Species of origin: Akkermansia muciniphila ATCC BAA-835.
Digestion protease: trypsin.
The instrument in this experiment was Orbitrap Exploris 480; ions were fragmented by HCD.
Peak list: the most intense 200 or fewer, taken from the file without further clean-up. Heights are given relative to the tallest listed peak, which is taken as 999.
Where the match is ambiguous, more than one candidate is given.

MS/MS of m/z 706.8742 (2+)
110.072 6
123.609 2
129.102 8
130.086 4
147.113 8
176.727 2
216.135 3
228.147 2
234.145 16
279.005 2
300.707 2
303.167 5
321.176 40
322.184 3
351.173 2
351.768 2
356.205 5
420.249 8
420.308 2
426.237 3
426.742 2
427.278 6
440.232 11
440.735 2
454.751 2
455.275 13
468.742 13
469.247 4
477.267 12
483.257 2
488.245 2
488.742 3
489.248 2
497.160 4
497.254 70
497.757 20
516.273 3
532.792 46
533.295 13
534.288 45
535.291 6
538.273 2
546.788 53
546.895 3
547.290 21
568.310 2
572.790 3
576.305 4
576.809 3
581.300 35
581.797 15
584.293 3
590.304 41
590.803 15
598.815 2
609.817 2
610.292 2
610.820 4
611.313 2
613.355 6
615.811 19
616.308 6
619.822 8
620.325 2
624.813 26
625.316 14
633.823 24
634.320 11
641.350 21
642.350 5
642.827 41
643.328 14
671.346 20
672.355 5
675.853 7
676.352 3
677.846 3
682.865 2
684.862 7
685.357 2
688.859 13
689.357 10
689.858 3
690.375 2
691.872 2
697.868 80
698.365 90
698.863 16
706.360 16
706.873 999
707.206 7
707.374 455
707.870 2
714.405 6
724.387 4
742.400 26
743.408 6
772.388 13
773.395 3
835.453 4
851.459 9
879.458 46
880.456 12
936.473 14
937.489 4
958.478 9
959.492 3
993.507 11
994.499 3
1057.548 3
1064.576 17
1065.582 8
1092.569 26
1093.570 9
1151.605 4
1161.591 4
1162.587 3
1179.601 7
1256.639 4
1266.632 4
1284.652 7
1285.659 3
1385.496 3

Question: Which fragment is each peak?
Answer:
| m/z | ion |
|---|---|
| 147.11 | y1 |
| 234.15 | y2 |
| 321.18 | y3 |
| 420.25 | y4 |
| 477.27 | y5 |
| 534.29 | y6 |
| 671.35 | y7 |
| 772.39 | y8 |
| 958.48 | y9 |
| 1057.55 | y10 |
| 1256.64 | y12 |
| 228.15 | b2 |
| 356.21 | b3 |
| 455.28 | b4 |
| 641.35 | b5 |
| 742.40 | b6 |
| 879.46 | b7 |
| 440.23 | b7++ |
| 936.47 | b8 |
| 468.74 | b8++ |
| 993.51 | b9 |
| 497.25 | b9++ |
| 1092.57 | b10 |
| 546.79 | b10++ |
| 1179.60 | b11 |
| 590.30 | b11++ |
| 1266.63 | b12 |
| 633.82 | b12++ |
| 129.10 | y1-H2O |
| 130.09 | y1-NH3 |
| 216.14 | y2-H2O |
| 303.17 | y3-H2O |
| 516.27 | y6-H2O |
| 584.29 | y11-H2O++ |
| 619.82 | y12-H2O++ |
| 724.39 | b6-H2O |
| 488.25 | b9-H2O++ |
| 488.74 | b9-NH3++ |
| 538.27 | b10-NH3++ |
| 1161.59 | b11-H2O |
| 581.30 | b11-H2O++ |
| 624.81 | b12-H2O++ |
| 427.28 | a4 |
| 613.36 | a5 |
| 714.41 | a6 |
| 851.46 | a7 |
| 1064.58 | a10 |
| 1151.61 | a11 |
| 697.87 | parent-H2O++ |
| 698.37 | parent-NH3++ |
| 706.87 | parent++ |
| 110.07 | imm H |
| 440.74 | b7++ M+1 |
| 469.25 | b8++ M+1 |
| 489.25 | b9-NH3++ M+1 |
| 497.76 | b9++ M+1 |
| 535.29 | y6 M+1 |
| 547.29 | b10++ M+1 |
| 581.80 | b11-H2O++ M+1 |
| 590.80 | b11++ M+1 |
| 620.33 | y12-H2O++ M+1 |
| 625.32 | b12-H2O++ M+1 |
| 634.32 | b12++ M+1 |
| 642.35 | b5 M+1 |
| 672.36 | y7 M+1 |
| 698.86 | parent-NH3++ M+1 |
| 707.37 | parent++ M+1 |
| 707.87 | parent++ M+2 |
| 743.41 | b6 M+1 |
| 773.40 | y8 M+1 |
| 880.46 | b7 M+1 |
| 1065.58 | a10 M+1 |
| 1093.57 | b10 M+1 |
| 1162.59 | b11-H2O M+1 |

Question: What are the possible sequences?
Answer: RAQVWTHGGVSSK (confident)

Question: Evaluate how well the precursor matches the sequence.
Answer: The m/z calculates to 706.8733, so the error is +1.3 ppm.